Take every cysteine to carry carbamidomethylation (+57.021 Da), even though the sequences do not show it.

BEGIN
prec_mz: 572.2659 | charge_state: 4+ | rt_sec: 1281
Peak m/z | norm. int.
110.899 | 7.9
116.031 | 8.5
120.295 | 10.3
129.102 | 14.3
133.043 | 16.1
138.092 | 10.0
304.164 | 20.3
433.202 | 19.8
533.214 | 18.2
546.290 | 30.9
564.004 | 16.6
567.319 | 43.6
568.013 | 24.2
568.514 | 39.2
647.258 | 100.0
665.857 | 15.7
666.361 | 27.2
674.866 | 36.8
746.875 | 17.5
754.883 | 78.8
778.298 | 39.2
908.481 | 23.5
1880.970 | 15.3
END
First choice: RSECNMCNTPKYAKLEER
Chance of being right: 0.99
Close rivals: none in contention
Modified residues: only the fixed ones | Formula: C92H152N30O32S3 | Share of listed intensity explained: 78% | Cleavages seen: 9 of 17 | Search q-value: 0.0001 | From protein: Zinc finger Ran-binding domain-containing protein 2 (ZRANB2, O95218) | Residues: 82-99 | Order taken from the database: R1-C4, N8-T9, P10-K11, Y12-K14, E17-R18
Peaks accounted for:
| m/z | ion |
|---|---|
| 304.164 | y2 |
| 433.202 | y3 |
| 546.290 | y4 |
| 908.481 | y7 |
| 567.319 | y9++ |
| 674.866 | y11++ |
| 754.883 | y12++ |
| 533.214 | b4 |
| 647.258 | b5 |
| 778.298 | b6 |
| 665.857 | y11-H2O++ |
| 666.361 | y11-NH3++ |
| 568.013 | p-NH3++++ |
| 133.043 | C(cam) immonium |

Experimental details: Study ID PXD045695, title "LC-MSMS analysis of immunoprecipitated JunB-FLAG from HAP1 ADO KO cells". The sample material stems from Homo sapiens. Conditions of this sample: strain: HAP1; material: cells; genotype: ADO knockout, transfected with JUNB-FLAG plasmid; health: chronic myelogenous leukemia derived cell line; treatment: non-targeting control siRNA; dose: 25 nM siRNA; medium: IMDM; extract: JUNB-FLAG immunoprecipitation (Flag-Trap), Arg-C digest. The spectra come from Orbitrap Eclipse, and fragmentation was by HCD.